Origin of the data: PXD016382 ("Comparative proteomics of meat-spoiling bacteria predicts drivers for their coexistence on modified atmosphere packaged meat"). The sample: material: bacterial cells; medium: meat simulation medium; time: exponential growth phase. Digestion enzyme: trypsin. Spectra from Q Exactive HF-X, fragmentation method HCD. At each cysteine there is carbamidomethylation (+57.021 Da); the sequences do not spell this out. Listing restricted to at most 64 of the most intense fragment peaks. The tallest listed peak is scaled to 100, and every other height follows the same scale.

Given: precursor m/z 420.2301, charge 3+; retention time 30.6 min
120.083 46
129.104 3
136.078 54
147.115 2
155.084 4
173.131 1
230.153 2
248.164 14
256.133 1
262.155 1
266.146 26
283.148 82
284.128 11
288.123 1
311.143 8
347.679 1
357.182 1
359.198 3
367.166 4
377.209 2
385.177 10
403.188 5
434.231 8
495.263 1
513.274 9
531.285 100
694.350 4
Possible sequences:
- AADRGDLNAISR (tentative, 60%)
Peak annotations:
ion	m/z
y2	262.155